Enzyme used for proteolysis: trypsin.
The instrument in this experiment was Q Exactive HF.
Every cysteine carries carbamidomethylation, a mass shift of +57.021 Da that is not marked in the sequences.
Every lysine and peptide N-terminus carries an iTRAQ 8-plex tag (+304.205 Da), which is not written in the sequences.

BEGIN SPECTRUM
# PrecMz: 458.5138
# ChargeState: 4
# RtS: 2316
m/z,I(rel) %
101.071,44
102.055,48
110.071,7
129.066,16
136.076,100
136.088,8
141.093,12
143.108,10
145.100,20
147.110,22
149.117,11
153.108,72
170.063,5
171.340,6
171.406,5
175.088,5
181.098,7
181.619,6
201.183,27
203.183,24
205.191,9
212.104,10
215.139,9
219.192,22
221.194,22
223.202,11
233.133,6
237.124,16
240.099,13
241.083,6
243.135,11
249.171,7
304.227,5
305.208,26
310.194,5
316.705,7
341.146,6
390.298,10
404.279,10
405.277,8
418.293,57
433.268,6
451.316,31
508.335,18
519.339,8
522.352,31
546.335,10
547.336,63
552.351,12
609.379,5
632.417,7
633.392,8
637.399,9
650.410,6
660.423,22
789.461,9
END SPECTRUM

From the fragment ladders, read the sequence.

The precursor is at m/z 458.5138, its charge is 4+, and its neutral mass is 1830.026 Da.

y ions, from the C-terminus, starting at water plus a proton (19.018):
y1 451.316: +432.298 = K(+304.21)
y2 522.352: +71.036 = A
y3 650.410: +128.058 = Q
Gap from the last y ion to MH+: 1180.62 = residues left unassigned

For the b series, read from the N-terminus and start from a proton (1.007):
b1 418.293: +417.286 = L/I with the terminal +304.21
b2 547.336: +129.043 = E
b3 660.423: +113.087 = L/I
b4 789.461: +129.038 = E

Joining the ladders at b 789.461 and y 650.410: 392.17 = residues left unassigned

Reading, N- to C-terminus: LELE<392.17>QAK (unresolved stretches are given as masses). Each L may be isoleucine.

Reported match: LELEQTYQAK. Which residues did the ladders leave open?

QTY weighs 392.170, for the gap of 392.17.
Whole peptide: calculated 1830.035 Da, measured 1830.026.

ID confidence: 99%
Peak annotations: 101.071 imm. Q; 102.055 imm. E; 136.076 imm. Y; 390.298 a1; 418.293 b1; 451.316 y1; 519.339 a2; 522.352 y2; 547.336 b2; 650.410 y3; 660.423 b3; 789.461 b4